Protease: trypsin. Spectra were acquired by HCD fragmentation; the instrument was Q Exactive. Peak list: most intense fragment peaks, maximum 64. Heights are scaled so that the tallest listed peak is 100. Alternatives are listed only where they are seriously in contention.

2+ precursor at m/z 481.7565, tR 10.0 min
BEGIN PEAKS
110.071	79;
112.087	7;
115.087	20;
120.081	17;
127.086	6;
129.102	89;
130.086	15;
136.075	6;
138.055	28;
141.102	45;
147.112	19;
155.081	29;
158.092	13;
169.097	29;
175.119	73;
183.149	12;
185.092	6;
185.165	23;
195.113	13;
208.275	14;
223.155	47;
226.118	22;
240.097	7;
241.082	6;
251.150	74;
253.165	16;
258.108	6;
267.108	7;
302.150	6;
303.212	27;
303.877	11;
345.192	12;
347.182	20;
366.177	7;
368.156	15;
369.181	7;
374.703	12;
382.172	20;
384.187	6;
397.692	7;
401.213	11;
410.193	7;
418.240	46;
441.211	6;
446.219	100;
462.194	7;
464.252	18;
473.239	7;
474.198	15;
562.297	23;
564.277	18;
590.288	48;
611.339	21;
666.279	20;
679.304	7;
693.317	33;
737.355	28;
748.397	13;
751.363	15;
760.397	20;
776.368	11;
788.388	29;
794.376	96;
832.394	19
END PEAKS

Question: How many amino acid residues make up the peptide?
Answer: Length: 7 residues.

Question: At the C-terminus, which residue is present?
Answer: Arginine, R.

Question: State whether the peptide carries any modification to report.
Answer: No modification to report.

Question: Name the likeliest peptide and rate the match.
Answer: IREYPER - 95%

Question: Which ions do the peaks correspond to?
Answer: 112.09 R-17 immonium; 136.08 Y immonium; 158.09 y1-17; 175.12 y1; 253.17 b2-17; 384.19 y3-17; 401.21 y3; 473.24 p-17^2+; 562.30 b4; 564.28 y4; 693.32 y5; 760.40 a6; 788.39 b6; 832.39 y6-17

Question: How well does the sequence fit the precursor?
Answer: The mass error is +0.3 ppm, as the calculated m/z is 481.7563.